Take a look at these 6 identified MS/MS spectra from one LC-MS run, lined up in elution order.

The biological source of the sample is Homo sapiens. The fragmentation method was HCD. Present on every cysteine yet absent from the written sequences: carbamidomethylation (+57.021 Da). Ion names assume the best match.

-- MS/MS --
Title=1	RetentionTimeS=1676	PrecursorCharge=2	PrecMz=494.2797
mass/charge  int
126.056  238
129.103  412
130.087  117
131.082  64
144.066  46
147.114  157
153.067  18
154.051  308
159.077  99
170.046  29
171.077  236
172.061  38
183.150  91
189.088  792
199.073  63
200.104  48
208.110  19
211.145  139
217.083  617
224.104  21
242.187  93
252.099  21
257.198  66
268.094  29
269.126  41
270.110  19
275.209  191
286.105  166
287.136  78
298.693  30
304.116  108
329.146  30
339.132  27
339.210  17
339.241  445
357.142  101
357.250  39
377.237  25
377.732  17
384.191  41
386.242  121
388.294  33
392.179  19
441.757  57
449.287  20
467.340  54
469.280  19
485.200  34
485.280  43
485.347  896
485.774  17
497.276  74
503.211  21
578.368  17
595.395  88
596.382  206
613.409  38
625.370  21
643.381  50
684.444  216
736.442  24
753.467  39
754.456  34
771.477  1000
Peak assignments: y(1) (147.114) | y(2) (275.209) | y(3) (388.294) | y(4) (485.347) | y(5) (613.409) | y(6) (684.444) | y(7) (771.477) | y(7) 2+ (386.242) | b(2) (217.083) | b(3) (304.116) | b(5) (503.211) | y(1)-H2O (129.103) | y(1)-NH3 (130.087) | y(2)-H2O (257.198) | y(4)-H2O (467.340) | y(5)-NH3 (596.382) | y(5)-NH3 2+ (298.693) | y(7)-H2O (753.467) | y(7)-NH3 (754.456) | y(7)-H2O 2+ (377.237) | y(7)-NH3 2+ (377.732) | y(8)-H2O 2+ (441.757) | b(2)-H2O (199.073) | b(3)-H2O (286.105) | b(4)-H2O (357.142) | b(5)-H2O (485.200) | a(2) (189.088) | internal SA-CO (131.082) | internal SA (159.077) | internal PL-CO (183.150) | internal AQ (200.104) | internal PL (211.145) | internal LK (242.187) | internal SAQ-H2O (269.126) | internal SAQ (287.136) | internal PLK (339.241) | internal SAQP (384.191)
Candidates, best first:
1) SESAQPLKK | 0.99
Precursor mass error: +5.2 ppm | Cleavages seen: 7 of 8

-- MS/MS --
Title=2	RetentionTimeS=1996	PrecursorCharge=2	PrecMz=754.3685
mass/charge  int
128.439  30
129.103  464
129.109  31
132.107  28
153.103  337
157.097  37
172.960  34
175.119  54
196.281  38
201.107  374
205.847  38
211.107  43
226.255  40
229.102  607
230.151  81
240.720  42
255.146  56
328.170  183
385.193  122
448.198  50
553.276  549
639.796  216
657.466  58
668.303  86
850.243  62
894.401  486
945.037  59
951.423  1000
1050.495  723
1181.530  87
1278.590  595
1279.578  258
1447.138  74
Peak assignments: y(1) (175.119) | y(5) (553.276) | y(6) (668.303) | y(8) (894.401) | y(9) (951.423) | y(10) (1050.495) | y(11) (1181.530) | y(12) (1278.590) | y(12) 2+ (639.796) | b(2) (230.151) | internal VG-CO (129.103) | internal VG (157.097) | internal PM-CO (201.107) | internal PM (229.102) | internal PMV (328.170) | internal PMVG (385.193)
Candidates, best first:
1) TKPMVGPEDAGSYR | 0.99
Precursor mass error: +5.8 ppm | Cleavages seen: 8 of 13

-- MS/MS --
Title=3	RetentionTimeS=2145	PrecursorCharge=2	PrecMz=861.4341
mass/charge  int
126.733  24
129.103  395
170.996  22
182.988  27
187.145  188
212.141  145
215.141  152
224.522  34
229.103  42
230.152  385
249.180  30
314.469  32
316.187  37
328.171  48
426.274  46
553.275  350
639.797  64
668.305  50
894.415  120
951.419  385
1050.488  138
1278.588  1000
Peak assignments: y(5) (553.275) | y(6) (668.305) | y(9) (951.419) | y(10) (1050.488) | y(12) (1278.588) | y(12) 2+ (639.797) | b(2) (215.141) | b(3) (316.187) | b(4)-H2O (426.274) | a(2) (187.145) | internal TK-H2O (212.141) | internal PM (229.103) | internal TK (230.152) | internal PMV (328.171)
Candidates, best first:
1) TLTKPMVGPEDAGSYR | 0.90
Precursor mass error: +4.8 ppm | Cleavages seen: 7 of 15

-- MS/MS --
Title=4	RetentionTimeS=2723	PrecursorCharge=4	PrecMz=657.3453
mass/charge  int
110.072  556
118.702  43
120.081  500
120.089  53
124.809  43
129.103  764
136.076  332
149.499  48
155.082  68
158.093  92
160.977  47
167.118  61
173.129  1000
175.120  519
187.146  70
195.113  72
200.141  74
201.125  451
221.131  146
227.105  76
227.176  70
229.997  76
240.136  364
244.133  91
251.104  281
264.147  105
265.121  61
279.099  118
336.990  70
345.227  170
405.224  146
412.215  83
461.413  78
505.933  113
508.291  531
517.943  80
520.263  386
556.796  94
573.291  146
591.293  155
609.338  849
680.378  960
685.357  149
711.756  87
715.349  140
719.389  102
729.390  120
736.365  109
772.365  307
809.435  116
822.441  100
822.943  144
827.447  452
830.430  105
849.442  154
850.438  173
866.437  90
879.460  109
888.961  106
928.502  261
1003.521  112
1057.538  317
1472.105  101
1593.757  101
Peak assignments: y(1) (175.120) | y(3) (345.227) | y(4) (508.291) | y(5) (609.338) | y(6) (680.378) | y(7) (827.447) | y(8) (928.502) | y(9) (1057.538) | y(1)-NH3 (158.093) | y(7)-H2O (809.435) | y(7)-H2O 2+ (405.224) | y(9)-H2O 2+ (520.263) | internal TY (265.121) | immonium H (110.072) | immonium F (120.081) | immonium Y (136.076)
Candidates, best first:
1) VKELFWM[Oxidation]LHLQKETFATYVAR | 0.90
Precursor mass error: -9.8 ppm | Cleavages seen: 8 of 20

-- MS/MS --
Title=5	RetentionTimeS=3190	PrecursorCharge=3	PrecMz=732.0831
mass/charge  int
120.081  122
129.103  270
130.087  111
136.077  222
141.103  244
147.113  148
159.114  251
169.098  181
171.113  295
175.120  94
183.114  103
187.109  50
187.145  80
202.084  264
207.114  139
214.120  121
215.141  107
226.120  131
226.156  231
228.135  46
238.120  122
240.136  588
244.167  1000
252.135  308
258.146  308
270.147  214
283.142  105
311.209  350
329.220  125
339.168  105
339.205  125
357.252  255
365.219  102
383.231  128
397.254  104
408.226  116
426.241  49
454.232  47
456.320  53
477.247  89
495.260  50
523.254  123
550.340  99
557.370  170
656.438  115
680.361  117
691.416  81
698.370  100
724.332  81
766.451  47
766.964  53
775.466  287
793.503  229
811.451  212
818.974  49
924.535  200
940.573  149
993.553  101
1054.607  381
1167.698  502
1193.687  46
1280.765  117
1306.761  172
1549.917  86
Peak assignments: y(1) (147.113) | y(2) (244.167) | y(3) (357.252) | y(4) (456.320) | y(5) (557.370) | y(6) (656.438) | y(7) (793.503) | y(7) 2+ (397.254) | y(8) (940.573) | y(9) (1054.607) | y(10) (1167.698) | y(11) (1280.765) | y(12) 2+ (691.416) | y(14) (1549.917) | y(14) 2+ (775.466) | y(15) 2+ (818.974) | b(2) (171.113) | b(3) (258.146) | y(1)-H2O (129.103) | y(1)-NH3 (130.087) | y(2)-H2O (226.156) | y(14)-H2O 2+ (766.451) | b(3)-H2O (240.136) | b(4)-H2O (339.205) | b(5)-NH3 (454.232) | internal PA-CO (141.103) | internal SV-CO (159.114) | internal PA (169.098) | internal SV (187.109) | internal TI-CO (187.145) | internal NS (202.084) | internal VN (214.120) | internal TI (215.141) | internal IN (228.135) | internal PAT-H2O (252.135) | internal PAT (270.147) | internal PATI (383.231) | immonium F (120.081)
Candidates, best first:
1) LGSVNSSPATIINFHVTVLPK | 0.99
Precursor mass error: +5.3 ppm | Cleavages seen: 16 of 20

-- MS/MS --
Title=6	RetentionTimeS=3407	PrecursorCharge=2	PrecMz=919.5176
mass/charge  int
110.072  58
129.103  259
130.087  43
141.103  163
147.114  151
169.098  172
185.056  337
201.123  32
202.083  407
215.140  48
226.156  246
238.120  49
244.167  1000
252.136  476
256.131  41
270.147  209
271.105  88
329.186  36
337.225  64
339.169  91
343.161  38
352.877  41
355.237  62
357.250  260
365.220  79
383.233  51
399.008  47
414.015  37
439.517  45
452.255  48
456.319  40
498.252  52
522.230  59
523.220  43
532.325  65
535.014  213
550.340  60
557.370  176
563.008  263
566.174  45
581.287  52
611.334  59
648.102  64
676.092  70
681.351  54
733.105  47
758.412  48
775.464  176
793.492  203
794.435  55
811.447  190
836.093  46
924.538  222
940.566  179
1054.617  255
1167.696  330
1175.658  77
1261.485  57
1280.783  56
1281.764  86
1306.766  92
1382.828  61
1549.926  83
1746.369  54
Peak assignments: y(1) (147.114) | y(2) (244.167) | y(3) (357.250) | y(4) (456.319) | y(5) (557.370) | y(7) (793.492) | y(8) (940.566) | y(9) (1054.617) | y(10) (1167.696) | y(11) (1280.783) | y(14) (1549.926) | y(14) 2+ (775.464) | b(2) (202.083) | y(1)-H2O (129.103) | y(1)-NH3 (130.087) | y(2)-H2O (226.156) | b(2)-NH3 (185.056) | b(3)-H2O (271.105) | internal PA-CO (141.103) | internal PA (169.098) | internal VT (201.123) | internal TI (215.140) | internal SPA-H2O (238.120) | internal PAT-H2O (252.136) | internal SPA (256.131) | internal PAT (270.147) | internal SSPA (343.161) | internal PATI (383.233) | internal NFHV (498.252) | immonium H (110.072)
Candidates, best first:
1) NSSPATIINFHVTVLPK | 0.99
Precursor mass error: +5.9 ppm | Cleavages seen: 12 of 16